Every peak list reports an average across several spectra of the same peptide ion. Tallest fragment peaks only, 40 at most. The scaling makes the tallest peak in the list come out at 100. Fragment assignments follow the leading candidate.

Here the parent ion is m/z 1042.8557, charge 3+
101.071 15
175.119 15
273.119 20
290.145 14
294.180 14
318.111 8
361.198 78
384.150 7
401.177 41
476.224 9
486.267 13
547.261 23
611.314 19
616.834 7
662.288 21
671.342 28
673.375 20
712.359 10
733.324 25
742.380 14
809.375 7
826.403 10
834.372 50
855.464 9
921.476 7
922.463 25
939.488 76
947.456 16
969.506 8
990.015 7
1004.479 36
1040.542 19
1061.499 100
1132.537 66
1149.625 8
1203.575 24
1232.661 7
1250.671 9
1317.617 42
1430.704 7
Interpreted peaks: y(1) +R 175.119, y(2) +W 361.198, y(3) +D 476.224, y(4) +A 547.261, y(5) +D 662.288, y(6) +A 733.324, y(7) +T 834.372, y(8) +L 947.456, y(9) +G 1004.479, y(10) +G 1061.499, y(11) +A 1132.537, y(12) +A 1203.575, y(13) +N 1317.617, y(14) +I 1430.704, b(3) +SGQ 273.119, b(4) +Q 401.177, b(6) +PI 611.314, b(7) +T 712.359, b(8) +N 826.403, b(9) +I 939.488, b(11) +PL 1149.625, b(12) +T 1250.671, b(4)-NH3 384.150, b(8)-NH3 809.375, b(9)-H2O 921.476, b(9)-NH3 922.463, b(12)-H2O 1232.661, imm(Q) 101.071
Top candidate: SGQQPITNIPLTIM(+15.99)DAINAAGGLTADADWR, high
PTMs: oxidation on M14 | Formula: C134H216N38O46S | Bond coverage: 22 of 29 | Species: Escherichia coli

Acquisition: Derived from Escherichia coli. Fragmentation: HCD.